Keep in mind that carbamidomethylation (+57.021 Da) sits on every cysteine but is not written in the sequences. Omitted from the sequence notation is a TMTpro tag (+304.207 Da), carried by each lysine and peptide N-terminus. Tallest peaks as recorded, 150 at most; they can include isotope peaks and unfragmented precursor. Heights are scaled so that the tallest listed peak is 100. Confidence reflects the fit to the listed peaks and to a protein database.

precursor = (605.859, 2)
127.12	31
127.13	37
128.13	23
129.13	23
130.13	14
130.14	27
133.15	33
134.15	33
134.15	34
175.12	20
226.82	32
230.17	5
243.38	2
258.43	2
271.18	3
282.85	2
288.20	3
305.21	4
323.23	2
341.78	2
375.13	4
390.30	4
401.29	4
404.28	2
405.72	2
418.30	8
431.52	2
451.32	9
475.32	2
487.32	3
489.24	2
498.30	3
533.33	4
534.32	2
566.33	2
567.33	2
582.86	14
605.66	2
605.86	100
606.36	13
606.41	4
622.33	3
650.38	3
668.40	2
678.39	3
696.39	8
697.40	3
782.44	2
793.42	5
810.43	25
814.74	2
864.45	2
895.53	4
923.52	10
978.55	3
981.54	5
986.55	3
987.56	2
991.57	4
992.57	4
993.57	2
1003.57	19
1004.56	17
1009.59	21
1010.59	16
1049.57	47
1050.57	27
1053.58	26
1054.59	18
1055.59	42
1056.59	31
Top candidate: IS(fo)YNLLR (0.90)
Theoretical neutral mass: 1209.7042 Da
Explained intensity: 55%
Backbone bonds with an ion: 6 of 6
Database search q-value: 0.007
Residues the ladder does not order: none
Peak assignments: 175.12 -> y1 | 288.20 -> y2 | 401.29 -> y3 | 678.39 -> y5 | 793.42 -> y6 | 418.30 -> b1 | 533.33 -> b2 | 696.39 -> b3 | 810.43 -> b4 | 923.52 -> b5 | 271.18 -> y2-NH3 | 498.30 -> y4-NH3 | 390.30 -> a1 | 668.40 -> a3 | 782.44 -> a4 | 605.86 -> parent(2+) | 305.21 -> whole tag | 127.12 -> reporter | 127.13 -> reporter | 128.13 -> reporter | 129.13 -> reporter | 130.13 -> reporter | 130.14 -> reporter | 133.15 -> reporter | 134.15 -> reporter | 134.15 -> reporter | 606.36 -> parent(2+) M+1 | 697.40 -> b3 M+1

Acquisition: Digested with trypsin. Measurements were performed with Orbitrap Fusion Lumos as the instrument.